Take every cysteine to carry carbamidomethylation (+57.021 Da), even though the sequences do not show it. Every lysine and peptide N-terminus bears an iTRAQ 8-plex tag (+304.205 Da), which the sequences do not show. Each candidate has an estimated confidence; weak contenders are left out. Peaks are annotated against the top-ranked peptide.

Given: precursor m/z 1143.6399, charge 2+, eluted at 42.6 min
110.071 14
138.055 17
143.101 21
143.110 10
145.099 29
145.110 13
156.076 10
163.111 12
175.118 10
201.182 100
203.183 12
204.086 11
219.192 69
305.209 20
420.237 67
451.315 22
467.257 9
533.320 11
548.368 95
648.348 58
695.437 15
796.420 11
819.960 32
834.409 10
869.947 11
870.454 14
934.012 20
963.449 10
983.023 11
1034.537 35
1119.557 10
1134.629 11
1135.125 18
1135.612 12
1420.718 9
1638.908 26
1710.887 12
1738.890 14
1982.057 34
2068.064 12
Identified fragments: y1+ (451.315); y2+ (548.368); y3+ (695.437); y11+ (1638.908); y11++ (819.960); y13++ (934.012); b1+ (420.237); b2+ (533.320); b3+ (648.348); b5+ (834.409); b6+ (963.449); b7+ (1119.557); b11++ (796.420); b12+ (1738.890); b12++ (869.947); a12+ (1710.887); prec-H2O++ (1134.629); prec-NH3++ (1135.125); tag ion (305.209); b12++ iso1 (870.454)
Proposed sequence: DIDGEERPVLYFPK
Conf.: very high
Elemental formula: C91[13C]14H164N24[15N]2O30
Precursor mass error: +5.9 ppm
Explained intensity: 52%
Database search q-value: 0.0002
Observed mass: 2285.265 Da
Stretches of unproven order: G4-E5, P8-Y11

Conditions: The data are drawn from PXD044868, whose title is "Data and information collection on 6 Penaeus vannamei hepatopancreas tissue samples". Sample origin: Penaeus vannamei. Conditions of this sample: material: hepatopancreas; treatment: white spot syndrome virus infection; time: 12 h post infection. Digested with trypsin. Measured on Q Exactive HF.